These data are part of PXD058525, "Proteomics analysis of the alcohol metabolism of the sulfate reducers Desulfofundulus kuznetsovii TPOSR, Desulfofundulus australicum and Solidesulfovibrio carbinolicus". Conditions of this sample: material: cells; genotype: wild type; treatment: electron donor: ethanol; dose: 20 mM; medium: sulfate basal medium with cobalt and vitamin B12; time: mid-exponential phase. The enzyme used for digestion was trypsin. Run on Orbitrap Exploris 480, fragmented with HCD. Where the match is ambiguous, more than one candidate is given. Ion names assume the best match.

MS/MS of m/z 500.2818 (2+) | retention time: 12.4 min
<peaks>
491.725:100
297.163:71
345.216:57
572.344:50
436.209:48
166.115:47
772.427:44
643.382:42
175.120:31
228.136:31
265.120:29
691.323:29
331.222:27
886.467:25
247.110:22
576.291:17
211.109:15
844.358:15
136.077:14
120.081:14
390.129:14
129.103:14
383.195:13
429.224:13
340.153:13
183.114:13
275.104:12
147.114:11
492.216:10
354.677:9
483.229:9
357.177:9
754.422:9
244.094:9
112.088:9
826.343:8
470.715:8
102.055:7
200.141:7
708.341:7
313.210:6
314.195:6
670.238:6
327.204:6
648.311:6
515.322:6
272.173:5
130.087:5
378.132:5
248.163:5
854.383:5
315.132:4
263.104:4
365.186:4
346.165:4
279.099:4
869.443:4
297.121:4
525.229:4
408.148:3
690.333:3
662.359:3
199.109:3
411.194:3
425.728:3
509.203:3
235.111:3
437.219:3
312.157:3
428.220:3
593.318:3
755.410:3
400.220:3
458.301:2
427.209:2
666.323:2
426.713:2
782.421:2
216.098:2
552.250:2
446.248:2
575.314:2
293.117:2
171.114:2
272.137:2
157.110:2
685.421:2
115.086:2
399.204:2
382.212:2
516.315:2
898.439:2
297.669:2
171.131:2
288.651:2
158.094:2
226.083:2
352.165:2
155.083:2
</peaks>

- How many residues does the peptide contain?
  10 residues.

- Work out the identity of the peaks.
    102.06 imm. E
  129.10 y1-H2O
  130.09 y1-NH3
  147.11 y1
  200.14 a2
  211.11 b2-NH3
  228.14 b2
  248.16 y2
  297.12 int NEA-H2O
  315.13 int NEA
  327.20 y3-H2O
  340.15 b3-NH3
  345.22 y3
  357.18 b3
  400.22 a4
  411.19 b4-NH3
  428.22 b4
  458.30 y4
  515.32 y5
  525.23 b6-NH3
  572.34 y6
  643.38 y7
  754.42 y8-H2O
  772.43 y8
  869.44 y9-NH3
  886.47 y9

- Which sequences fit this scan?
  LNEAGGLPTK
P(correct): 99%

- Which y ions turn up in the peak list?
  y1, y2, y3, y4, y5, y6, y7, y8 and y9.